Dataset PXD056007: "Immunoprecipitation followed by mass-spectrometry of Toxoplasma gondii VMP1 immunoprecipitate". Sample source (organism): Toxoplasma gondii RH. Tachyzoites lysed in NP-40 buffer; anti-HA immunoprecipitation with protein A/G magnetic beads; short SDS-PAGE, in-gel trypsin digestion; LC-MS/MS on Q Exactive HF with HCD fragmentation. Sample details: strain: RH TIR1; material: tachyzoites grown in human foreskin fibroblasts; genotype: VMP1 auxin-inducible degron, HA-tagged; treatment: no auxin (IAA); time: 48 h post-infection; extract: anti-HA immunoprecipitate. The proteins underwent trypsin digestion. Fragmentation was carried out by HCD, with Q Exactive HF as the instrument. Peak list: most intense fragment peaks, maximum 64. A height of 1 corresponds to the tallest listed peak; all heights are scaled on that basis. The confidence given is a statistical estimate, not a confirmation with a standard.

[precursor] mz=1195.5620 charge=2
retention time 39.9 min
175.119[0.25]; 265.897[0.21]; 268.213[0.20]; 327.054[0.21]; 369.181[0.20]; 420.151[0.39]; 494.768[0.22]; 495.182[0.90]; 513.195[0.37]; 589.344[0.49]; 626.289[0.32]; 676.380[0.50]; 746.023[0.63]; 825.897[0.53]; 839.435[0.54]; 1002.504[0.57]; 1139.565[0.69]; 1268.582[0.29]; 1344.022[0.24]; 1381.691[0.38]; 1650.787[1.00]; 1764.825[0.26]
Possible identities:
  [Gln->pyro-Glu]-QGGETGLNPGDIEHYYSPLFGR, 99%
Mods: cyclisation to pyroglutamate on the N-terminus
Formula: C107H152N28O35
Monoisotopic mass: 2389.0975 Da
Explained intensity: 72%
Backbone bonds with an ion: 11 of 21
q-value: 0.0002
Observed mass: 2389.109 Da
Order not shown by the fragments: Q1-G6, P9-D11, P18-G21
Peak labels:
y1 175.119
b6-H2O 495.182
b6 513.195
y5 589.344
y6 676.380
y14++ 825.897
y7 839.435
y8 1002.504
y9 1139.565
y10 1268.582
y11 1381.691
y14 1650.787
y15 1764.825